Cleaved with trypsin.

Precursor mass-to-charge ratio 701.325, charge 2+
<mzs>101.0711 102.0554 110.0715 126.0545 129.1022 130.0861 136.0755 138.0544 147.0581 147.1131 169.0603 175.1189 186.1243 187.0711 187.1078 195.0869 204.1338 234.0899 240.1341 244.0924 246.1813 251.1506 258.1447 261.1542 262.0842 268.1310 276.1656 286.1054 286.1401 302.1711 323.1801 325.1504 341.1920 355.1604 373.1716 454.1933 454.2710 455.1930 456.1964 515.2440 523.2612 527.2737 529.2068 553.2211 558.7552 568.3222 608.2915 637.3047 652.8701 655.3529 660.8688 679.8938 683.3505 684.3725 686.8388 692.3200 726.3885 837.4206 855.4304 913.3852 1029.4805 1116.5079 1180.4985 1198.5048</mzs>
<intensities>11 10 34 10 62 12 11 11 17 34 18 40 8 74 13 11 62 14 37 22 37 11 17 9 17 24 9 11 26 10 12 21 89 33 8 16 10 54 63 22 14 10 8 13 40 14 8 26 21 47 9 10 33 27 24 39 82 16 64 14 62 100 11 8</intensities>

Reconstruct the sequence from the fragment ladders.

From precursor m/z 701.325 and charge 2+, the neutral mass comes to 1400.635 Da.

Beginning at water plus a proton (19.018), read the y ions from the C-terminus:
y1 147.1131: +128.0953 = K
y2 204.1338: +57.0207 = G
y3 341.1920: +137.0582 = H
y4 454.2710: +113.0790 = L/I
y5 568.3222: +114.0512 = N
y6 655.3529: +87.0307 = S
y7 726.3885: +71.0356 = A
y8 855.4304: +129.0419 = E
y ion 1029.4805: +174.0501 = perhaps S + S
y ion 1116.5079: +87.0274 = S
Final y -> MH+: 285.13 = a gap (could be E + R, or V + W, in either order)

Reading the b ions from the N-terminus, with a proton (1.007) as the start:
b ion 187.0711: +186.0638 = a gap (could be W, or A + D, or E + G, in either order)
b ion 286.1401: +99.0690 = V
b ion 373.1716: +87.0315 = S
b ion 1198.5048: +825.3332 = a gap, not read here
Mass difference, last b ion to MH+ minus H2O: 185.13 = a gap (could be G + K, in either order)

Partial sequence: <gap 186.0638>VS<gap 174.0501>EASNLHGK. L is written for L/I.

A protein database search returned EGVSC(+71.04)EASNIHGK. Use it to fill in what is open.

186.0638: EG, 186.064 by calculation
174.0501: C(+71.04), 174.046 by calculation
Peptide mass: 1400.635 Da (calculated).

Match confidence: 90%
Identified fragments: 102.0554 [a1], 110.0715 [immonium H], 129.1022 [y1-H2O], 130.0861 [y1-NH3], 147.1131 [y1], 169.0603 [b2-H2O], 186.1243 [y2-H2O], 187.0711 [b2], 187.1078 [y2-NH3], 195.0869 [internal HG], 204.1338 [y2], 234.0899 [internal SC(+71.04)-CO], 251.1506 [internal IH], 258.1447 [a3], 262.0842 [internal SC(+71.04)], 268.1310 [b3-H2O], 286.1401 [b3], 323.1801 [y3-H2O], 341.1920 [y3], 355.1604 [b4-H2O], 373.1716 [b4], 454.2710 [y4], 515.2440 [y9^2], 529.2068 [b5-H2O], 558.7552 [y10^2], 568.3222 [y5], 608.2915 [y11^2], 655.3529 [y6], 692.3200 [parent-H2O^2], 726.3885 [y7], 837.4206 [y8-H2O], 855.4304 [y8], 1029.4805 [y9], 1116.5079 [y10], 1180.4985 [b11-H2O], 1198.5048 [b11]